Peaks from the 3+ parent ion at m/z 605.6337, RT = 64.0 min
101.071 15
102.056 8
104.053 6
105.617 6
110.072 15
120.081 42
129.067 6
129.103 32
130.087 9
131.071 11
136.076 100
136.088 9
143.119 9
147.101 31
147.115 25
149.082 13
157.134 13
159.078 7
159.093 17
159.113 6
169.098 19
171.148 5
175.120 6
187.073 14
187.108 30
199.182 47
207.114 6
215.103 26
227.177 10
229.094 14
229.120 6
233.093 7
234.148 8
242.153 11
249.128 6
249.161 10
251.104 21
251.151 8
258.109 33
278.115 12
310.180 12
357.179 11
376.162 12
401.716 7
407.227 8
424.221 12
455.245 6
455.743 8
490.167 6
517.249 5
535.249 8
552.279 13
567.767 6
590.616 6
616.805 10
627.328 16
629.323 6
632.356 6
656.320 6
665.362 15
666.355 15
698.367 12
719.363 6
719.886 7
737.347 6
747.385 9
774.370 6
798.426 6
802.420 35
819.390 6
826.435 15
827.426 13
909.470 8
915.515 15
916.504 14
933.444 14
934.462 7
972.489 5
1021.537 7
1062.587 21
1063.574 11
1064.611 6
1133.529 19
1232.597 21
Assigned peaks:
147.12 y1 +K
310.18 y2 +Y
424.22 y3 +N
552.28 y4 +Q
665.36 y5 +L
802.42 y6 +H
401.72 y6++
915.52 y7 +I
1062.59 y8 +F
719.36 y11++ +NNF
215.10 b2 +VD
129.10 y1-H2O
130.09 y1-NH3
535.25 y4-NH3
187.11 a2
376.16 int NNF
101.07 imm(Q)
110.07 imm(H)
120.08 imm(F)
136.08 imm(Y)
Best match: VDYNNFFIHLQNYK - 0.99
Modifications: none
Molecular formula: C86H119N21O23
Error: +0.3 ppm
Bonds covered: 10 of 13
Source protein: Protein adenylyltransferase SelO, mitochondrial (FMP40, Q08968)
Protein positions: 499-512
Precursor neutral mass: 1813.879 Da

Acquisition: The sample analysed here came from Saccharomyces cerevisiae. Experimental condition: material: mitochondria; genotype: wild type; method: Orbitrap Exploris 480, DDA positive mode. Proteolysis was carried out with trypsin. Precursor fragmentation: HCD.